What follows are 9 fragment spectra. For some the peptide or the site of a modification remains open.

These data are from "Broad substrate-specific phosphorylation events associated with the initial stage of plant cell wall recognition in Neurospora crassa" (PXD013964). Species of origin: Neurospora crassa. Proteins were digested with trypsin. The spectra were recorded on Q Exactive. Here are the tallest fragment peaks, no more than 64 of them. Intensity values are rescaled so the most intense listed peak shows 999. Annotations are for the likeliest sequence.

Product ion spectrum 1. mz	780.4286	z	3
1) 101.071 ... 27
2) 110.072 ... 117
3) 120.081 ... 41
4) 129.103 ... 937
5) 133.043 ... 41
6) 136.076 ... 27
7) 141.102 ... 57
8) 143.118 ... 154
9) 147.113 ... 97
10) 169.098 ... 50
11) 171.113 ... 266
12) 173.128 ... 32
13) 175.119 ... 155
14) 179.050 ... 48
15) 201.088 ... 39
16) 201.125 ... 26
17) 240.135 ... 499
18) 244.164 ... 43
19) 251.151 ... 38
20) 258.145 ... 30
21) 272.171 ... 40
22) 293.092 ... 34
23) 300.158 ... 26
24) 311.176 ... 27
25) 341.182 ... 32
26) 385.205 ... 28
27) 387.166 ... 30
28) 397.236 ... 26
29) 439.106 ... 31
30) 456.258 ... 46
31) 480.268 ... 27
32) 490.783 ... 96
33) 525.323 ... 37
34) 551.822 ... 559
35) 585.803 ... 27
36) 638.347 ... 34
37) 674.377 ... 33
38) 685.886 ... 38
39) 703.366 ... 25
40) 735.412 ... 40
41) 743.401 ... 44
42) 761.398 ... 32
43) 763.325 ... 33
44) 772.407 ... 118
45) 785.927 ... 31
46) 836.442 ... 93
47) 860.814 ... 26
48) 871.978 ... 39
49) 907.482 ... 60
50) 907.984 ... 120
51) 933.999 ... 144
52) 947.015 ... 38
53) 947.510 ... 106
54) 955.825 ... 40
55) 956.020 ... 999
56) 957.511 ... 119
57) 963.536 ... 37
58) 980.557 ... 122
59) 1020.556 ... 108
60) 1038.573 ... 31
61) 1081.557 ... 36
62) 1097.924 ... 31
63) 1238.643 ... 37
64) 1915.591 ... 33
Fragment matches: y1 +R = 175.119, y2 +P = 272.171, y4 +PR = 525.323, y9 = 980.557, y9++ = 490.783, y14++ = 735.412, y15++ +T = 785.927, y16++ +T = 836.442, y17++ +A = 871.978, b2 +VA = 171.113, b3 +E = 300.158, b19++ = 907.482, b20++ +P = 956.020, y9-NH3 = 963.536, y12-NH3 = 1238.643, b20-H2O++ = 947.015, b20-NH3++ = 947.510, a2 = 143.118, internal PAA = 240.135, internal GSL = 258.145, internal PAAT = 341.182, b19++ isotope = 907.984
Proposed peptide: VAEKPAATTTLSSTPGSLTPRPR as its M+1 isotope
ID confidence: 99%

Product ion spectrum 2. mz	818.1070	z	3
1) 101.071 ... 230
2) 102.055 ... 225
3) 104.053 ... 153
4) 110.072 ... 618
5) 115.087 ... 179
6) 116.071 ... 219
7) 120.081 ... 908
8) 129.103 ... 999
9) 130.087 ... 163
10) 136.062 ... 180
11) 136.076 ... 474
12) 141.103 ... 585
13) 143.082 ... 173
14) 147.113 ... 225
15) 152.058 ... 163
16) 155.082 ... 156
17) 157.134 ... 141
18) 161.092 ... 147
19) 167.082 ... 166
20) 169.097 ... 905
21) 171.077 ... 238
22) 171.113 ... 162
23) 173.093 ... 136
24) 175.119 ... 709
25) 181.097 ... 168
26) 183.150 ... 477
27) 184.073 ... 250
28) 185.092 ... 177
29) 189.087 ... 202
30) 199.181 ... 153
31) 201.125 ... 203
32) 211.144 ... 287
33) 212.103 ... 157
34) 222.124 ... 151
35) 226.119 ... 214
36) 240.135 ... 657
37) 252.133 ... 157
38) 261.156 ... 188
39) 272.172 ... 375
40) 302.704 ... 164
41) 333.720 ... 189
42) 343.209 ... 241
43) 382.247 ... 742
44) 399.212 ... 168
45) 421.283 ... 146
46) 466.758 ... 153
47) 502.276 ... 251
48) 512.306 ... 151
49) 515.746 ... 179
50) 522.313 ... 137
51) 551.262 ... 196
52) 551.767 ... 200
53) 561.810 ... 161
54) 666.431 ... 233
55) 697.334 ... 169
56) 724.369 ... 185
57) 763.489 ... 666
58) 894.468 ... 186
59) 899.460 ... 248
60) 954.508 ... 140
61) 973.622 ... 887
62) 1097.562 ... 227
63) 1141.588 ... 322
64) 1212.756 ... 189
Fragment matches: y1 +R = 175.119, y3 +PA = 343.209, y6 +PLI = 666.431, y6++ = 333.720, y7 +P = 763.489, y7++ = 382.247, y9 +PL = 973.622, y12 +PAA = 1212.756, b2 +TS = 189.087, b2-H2O = 171.077, b9-H3PO4 = 899.460, b11-H3PO4 = 1141.588, a2 = 161.092, internal PAA = 240.135, internal LPPL = 421.283, immonium E = 102.055
Proposed peptide: TSRVLS(ph)SADLEPAAPLPPLIPAR as its M+1 isotope
ID confidence: 30%
Next best: TS(ph)RVLSSADLEPAAPLPPLIPAR as its M+1 isotope - 25%; T(ph)SRVLSSADLEPAAPLPPLIPAR as its M+1 isotope - 15%; TSRVLSS(ph)ADLEPAAPLPPLIPAR as its M+1 isotope - 15%

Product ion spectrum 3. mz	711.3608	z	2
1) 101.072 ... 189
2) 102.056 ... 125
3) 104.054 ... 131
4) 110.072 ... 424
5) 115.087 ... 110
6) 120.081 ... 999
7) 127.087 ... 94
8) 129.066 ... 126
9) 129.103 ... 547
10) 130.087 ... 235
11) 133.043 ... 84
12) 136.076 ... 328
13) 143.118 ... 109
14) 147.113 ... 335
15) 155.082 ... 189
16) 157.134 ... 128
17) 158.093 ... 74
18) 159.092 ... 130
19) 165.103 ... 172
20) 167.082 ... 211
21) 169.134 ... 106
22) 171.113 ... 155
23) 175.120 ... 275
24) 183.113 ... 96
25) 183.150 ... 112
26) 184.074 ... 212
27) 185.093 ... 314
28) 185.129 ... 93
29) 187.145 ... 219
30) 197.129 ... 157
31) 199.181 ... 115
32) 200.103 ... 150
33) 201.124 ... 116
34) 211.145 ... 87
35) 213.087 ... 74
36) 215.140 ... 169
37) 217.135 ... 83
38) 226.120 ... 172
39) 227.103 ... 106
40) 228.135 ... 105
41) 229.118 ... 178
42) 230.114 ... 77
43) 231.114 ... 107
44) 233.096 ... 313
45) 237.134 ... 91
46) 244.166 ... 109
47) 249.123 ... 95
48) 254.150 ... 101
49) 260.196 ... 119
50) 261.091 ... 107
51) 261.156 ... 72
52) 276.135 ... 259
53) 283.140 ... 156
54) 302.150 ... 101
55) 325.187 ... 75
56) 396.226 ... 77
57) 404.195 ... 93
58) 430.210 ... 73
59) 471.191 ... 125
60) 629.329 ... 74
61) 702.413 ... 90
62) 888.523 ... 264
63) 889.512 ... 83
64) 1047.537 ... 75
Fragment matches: y1 +K = 147.113, y2 +L = 260.196, y6 = 702.413, y9 +DMV = 1047.537, b2 +EM = 261.091, y1-H2O = 129.103, y1-NH3 = 130.087, b4-H2O = 471.191, a1 = 102.056, a2 = 233.096, immonium Q = 101.072, immonium M = 104.054
Proposed peptide: EMLDMVQNTVLK as its M+1 isotope
ID confidence: 80%

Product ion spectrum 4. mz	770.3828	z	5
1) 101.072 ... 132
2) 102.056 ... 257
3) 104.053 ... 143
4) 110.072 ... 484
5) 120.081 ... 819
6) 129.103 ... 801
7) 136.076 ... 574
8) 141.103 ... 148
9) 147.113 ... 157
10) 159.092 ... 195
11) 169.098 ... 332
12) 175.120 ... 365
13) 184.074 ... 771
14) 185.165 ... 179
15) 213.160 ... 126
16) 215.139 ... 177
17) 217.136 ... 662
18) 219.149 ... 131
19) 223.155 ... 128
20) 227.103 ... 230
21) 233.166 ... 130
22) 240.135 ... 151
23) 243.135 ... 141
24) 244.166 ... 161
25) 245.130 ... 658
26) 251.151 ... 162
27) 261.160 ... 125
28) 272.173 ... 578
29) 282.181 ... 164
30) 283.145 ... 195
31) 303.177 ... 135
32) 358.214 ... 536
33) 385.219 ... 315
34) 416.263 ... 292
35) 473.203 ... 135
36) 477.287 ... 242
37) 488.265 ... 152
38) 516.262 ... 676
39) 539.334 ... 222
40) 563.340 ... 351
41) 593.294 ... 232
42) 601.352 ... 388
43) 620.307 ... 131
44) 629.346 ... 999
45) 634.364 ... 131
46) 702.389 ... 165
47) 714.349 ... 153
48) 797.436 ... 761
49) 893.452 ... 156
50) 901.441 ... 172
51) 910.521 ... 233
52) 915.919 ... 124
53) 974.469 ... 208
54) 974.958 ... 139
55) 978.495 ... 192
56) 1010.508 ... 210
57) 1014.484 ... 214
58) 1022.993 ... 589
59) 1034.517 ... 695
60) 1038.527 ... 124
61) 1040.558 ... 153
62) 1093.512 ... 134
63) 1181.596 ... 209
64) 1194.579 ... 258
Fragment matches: y1 +R = 175.120, y2 +Q = 303.177, y3 +L = 416.263, y4 +F = 563.340, y5 +A = 634.364, y8 +ETN = 978.495, y10 +TD = 1194.579, y16++ = 974.469, y17++ +P = 1022.993, b3 +RVE = 385.219, b4 +M = 516.262, b5 +I = 629.346, b7 +PA = 797.436, b8 +L = 910.521, y12-NH3++ = 714.349, y17-NH3++ = 1014.484, b2-NH3++ = 120.081, a4 = 488.265, a5 = 601.352, internal PA-CO = 141.103, internal PA = 169.098, internal LE-CO = 215.139, internal FP-CO = 217.136, internal LH-CO = 223.155, internal FL-CO = 233.166, internal LE = 243.135, internal FP = 245.130, internal LH = 251.151, internal FL = 261.160, internal IPA = 282.181, internal PPYD = 473.203, immonium Q = 101.072, immonium E = 102.056, immonium M = 104.053, immonium H = 110.072, immonium Y = 136.076
Proposed peptide: RVEMIPALEEATGEKFPPYDQLHTDETNAFLQR as its M+2 isotope
ID confidence: 90%

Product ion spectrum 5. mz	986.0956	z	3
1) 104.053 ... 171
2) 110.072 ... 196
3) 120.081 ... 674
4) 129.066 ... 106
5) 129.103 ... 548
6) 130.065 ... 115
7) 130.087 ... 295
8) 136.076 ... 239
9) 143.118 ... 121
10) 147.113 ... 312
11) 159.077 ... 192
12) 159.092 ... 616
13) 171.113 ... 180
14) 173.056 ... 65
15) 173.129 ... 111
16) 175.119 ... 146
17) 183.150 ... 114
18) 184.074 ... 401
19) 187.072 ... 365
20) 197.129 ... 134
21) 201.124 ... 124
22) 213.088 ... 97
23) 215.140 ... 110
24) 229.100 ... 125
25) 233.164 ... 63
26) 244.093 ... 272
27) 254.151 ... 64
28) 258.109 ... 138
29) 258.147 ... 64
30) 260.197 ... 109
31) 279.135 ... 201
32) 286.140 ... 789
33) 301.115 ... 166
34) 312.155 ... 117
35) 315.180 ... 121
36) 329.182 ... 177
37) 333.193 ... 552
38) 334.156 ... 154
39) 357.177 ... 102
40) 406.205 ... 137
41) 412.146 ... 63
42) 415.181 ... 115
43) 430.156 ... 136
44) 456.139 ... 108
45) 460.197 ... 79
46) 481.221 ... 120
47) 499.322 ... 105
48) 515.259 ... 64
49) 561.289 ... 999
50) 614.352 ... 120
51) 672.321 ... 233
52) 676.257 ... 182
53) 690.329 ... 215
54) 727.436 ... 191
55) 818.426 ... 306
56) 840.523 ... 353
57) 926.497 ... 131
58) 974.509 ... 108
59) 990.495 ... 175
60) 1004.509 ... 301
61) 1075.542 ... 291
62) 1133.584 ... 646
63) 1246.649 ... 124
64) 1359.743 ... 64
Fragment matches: y1 +K = 147.113, y2 +W = 333.193, y4 +PM = 561.289, y5 +E = 690.329, y6 +K = 818.426, y7 +W = 1004.509, y8 +A = 1075.542, b2 +IG = 171.113, b3 +D = 286.140, b4 +A = 357.177, y1-H2O = 129.103, y1-NH3 = 130.087, y2-H2O = 315.180, y5-H2O = 672.321, a2 = 143.118, a3 = 258.147, a4 = 329.182, internal AG = 129.066, internal GT = 159.077, internal GD = 173.056, internal DA = 187.072, internal PM = 229.100, internal GDA = 244.093, internal AGE = 258.109, internal GDAG = 301.115, internal PMW = 415.181, internal AWKE = 515.259, immonium M = 104.053, immonium F = 120.081, immonium W = 159.092
Proposed peptide: IGDAGEGDDGAGTMEEDFLAWKEPMWK as its M+1 isotope
ID confidence: 90%

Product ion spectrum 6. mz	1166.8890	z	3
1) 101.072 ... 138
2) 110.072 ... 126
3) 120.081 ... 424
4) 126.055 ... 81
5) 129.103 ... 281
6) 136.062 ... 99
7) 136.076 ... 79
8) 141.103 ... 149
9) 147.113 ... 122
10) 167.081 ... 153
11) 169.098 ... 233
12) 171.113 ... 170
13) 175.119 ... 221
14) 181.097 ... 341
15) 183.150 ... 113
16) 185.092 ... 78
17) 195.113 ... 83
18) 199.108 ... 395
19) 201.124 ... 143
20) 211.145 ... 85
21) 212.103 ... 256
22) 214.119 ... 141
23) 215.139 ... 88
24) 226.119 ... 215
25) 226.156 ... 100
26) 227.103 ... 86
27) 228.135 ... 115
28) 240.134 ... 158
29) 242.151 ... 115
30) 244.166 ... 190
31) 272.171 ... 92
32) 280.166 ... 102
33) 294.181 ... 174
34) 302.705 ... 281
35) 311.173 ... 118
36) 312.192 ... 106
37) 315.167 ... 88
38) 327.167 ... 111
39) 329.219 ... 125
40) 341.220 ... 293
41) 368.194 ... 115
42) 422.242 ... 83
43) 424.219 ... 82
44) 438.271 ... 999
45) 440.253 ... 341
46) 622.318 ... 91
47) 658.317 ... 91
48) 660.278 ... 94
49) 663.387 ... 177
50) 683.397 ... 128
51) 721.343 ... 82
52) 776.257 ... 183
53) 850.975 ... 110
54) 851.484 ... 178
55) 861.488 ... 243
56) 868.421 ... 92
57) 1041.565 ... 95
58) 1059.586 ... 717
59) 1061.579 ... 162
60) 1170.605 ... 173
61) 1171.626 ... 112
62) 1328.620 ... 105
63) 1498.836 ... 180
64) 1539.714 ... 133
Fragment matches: y1 +K = 147.113, y2 +P = 244.166, y3 +P = 341.220, y3++ = 171.113, y4 +P = 438.271, y6 +PQ = 663.387, y8 +PT = 861.488, y10 +PT = 1059.586, y14 = 1498.836, y1-H2O = 129.103, y2-H2O = 226.156, y8-H2O++ = 422.242, y10-H2O = 1041.565, y11-NH3 = 1170.605, b7-H3PO4 = 776.257, internal LPT-H2O = 294.181, internal LPT = 312.192, internal SLN = 315.167, internal QPT = 327.167, internal QPTP = 424.219, internal PTLQ = 440.253, internal PTPTPQ = 622.318, immonium Q = 101.072, immonium H = 110.072
Proposed peptide: S(ph)SSDHS(ph)LPSIASLNVGSSLPTLQPTPTPQPPPK as its M+1 isotope
ID confidence: 25%
Next best: S(ph)S(ph)SDHSLPSIASLNVGSSLPTLQPTPTPQPPPK as its M+1 isotope - 15%; S(ph)SS(ph)DHSLPSIASLNVGSSLPTLQPTPTPQPPPK as its M+1 isotope - 10%; S(ph)S(ph)SDHSLPSIASLN(deam)VGSSLPTLQPTPTPQPPPK - 10%

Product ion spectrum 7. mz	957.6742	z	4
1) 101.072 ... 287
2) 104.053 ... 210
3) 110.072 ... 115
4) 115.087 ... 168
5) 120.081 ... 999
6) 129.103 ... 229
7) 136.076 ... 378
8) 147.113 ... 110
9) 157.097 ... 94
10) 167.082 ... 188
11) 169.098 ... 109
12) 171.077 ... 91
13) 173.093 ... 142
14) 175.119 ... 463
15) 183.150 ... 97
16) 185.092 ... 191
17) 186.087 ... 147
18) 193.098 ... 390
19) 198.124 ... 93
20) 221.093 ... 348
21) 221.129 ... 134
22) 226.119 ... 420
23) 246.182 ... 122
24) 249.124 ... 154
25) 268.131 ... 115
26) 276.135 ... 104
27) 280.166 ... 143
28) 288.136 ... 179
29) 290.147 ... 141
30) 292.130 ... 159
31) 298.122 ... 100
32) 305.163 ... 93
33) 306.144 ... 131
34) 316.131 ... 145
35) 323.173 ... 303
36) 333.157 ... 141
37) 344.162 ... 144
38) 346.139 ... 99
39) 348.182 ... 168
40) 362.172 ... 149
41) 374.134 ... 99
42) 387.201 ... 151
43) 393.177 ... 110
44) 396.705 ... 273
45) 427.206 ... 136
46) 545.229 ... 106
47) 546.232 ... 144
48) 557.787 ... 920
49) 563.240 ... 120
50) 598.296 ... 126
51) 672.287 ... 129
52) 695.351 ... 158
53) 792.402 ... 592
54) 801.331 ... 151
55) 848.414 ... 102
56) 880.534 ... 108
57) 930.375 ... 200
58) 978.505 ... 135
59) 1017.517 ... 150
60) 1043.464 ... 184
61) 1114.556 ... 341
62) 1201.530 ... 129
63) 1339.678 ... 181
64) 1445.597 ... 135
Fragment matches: y1 +R = 175.119, y2 +D = 290.147, y3 +H = 427.206, y5 +NM = 672.287, y6 +E = 801.331, y7 +E = 930.375, y8 +L = 1043.464, y10 +SA = 1201.530, y12 +DE = 1445.597, b2 +GY = 221.093, b3 +A = 292.130, b4 +T = 393.177, b6-H2O = 563.240, a2 = 193.098, internal GFT-H2O = 288.136, internal GFT = 306.144, internal ANF = 333.157, internal FVD = 362.172, immonium Q = 101.072, immonium M = 104.053, immonium H = 110.072, immonium F = 120.081, immonium Y = 136.076
Proposed peptide: GYATSTPLS(ph)PSVQANFQGFTFVDESALEENMHDR as its M+2 isotope
ID confidence: 40%
Next best: GYATST(ph)PLSPSVQANFQGFTFVDESALEENMHDR as its M+2 isotope - 25%; GYATSTPLSPS(ph)VQANFQGFTFVDESALEENMHDR as its M+2 isotope - 5%; GYATS(ph)TPLSPSVQANFQGFTFVDESALEENMHDR as its M+2 isotope - 5%

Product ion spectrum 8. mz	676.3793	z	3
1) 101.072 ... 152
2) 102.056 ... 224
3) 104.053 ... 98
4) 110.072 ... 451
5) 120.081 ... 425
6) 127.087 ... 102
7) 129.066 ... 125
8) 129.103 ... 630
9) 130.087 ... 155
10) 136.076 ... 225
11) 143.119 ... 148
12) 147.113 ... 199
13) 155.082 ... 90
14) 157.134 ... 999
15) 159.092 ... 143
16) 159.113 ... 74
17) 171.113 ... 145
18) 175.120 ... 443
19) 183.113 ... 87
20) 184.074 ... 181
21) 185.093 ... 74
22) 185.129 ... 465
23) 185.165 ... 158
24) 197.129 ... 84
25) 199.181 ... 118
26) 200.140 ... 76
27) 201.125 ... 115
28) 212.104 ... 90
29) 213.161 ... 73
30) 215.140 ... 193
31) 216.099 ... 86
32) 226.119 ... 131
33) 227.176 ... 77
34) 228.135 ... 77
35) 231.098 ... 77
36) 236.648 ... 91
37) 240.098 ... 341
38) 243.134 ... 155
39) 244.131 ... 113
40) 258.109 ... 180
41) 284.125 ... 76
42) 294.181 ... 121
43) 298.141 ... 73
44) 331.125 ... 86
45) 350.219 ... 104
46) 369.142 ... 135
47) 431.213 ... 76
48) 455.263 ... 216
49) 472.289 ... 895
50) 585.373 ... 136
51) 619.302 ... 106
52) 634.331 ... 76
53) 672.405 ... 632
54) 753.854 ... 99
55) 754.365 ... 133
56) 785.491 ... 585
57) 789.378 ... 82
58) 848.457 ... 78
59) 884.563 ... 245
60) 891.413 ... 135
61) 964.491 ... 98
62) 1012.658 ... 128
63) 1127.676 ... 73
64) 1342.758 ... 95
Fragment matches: y1 +R = 175.120, y4 +PSL = 472.289, y4++ = 236.648, y5 +I = 585.373, y6 +S = 672.405, y7 +L = 785.491, y8 +V = 884.563, y9 +K = 1012.658, y10 +D = 1127.676, b2 +AL = 185.129, y4-NH3 = 455.263, y4-NH3++ = 228.135, b7-NH3 = 754.365, a2 = 157.134, internal LS-H2O = 183.113, internal PS = 185.093, internal VL-CO = 185.165, internal LS = 201.125, internal VL = 213.161, internal LE-CO = 215.140, internal SQ = 216.099, internal EQ-H2O = 240.098, internal LE = 243.134, internal DK = 244.131, internal EQ = 258.109, internal SQD = 331.125, immonium Q = 101.072, immonium E = 102.056
Proposed peptide: ALEQELSQDKVLSIPSLR as its M+1 isotope
ID confidence: 98%

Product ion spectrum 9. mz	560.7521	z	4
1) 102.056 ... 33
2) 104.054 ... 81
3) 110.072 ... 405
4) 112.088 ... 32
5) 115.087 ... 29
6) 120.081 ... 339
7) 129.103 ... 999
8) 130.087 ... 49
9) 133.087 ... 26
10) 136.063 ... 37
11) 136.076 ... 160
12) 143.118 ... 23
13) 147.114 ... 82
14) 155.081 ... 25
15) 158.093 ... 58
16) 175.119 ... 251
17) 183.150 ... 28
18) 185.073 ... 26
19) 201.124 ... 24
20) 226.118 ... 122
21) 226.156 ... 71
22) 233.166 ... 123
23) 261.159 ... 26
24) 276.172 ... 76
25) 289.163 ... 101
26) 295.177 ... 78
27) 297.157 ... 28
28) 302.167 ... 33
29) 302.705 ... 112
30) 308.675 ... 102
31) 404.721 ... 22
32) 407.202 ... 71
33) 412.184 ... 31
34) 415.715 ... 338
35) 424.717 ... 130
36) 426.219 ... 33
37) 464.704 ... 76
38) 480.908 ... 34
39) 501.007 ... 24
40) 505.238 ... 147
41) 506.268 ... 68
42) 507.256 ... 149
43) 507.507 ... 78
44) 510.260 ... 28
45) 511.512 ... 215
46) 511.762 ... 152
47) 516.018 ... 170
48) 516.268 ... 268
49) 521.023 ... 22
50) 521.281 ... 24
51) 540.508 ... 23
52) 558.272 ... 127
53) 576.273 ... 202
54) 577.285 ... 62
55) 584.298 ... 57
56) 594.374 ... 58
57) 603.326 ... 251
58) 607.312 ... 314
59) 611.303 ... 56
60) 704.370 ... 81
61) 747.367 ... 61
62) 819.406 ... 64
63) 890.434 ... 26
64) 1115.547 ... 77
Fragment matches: y1 +R = 175.119, y4 +PYA = 506.268, y5 +P = 603.326, y5++ = 302.167, y8++ +RME = 510.260, y10++ +PP = 607.312, y1-NH3 = 158.093, b5-H3PO4++ = 308.675, b7-H3PO4++ = 464.704, immonium E = 102.056, immonium M = 104.054, immonium H = 110.072, immonium R-NH3 = 112.088, immonium Y = 136.076
Proposed peptide: HRRPS(ph)MT(ph)PPRMEPPYAR as its M+1 isotope
ID confidence: 90%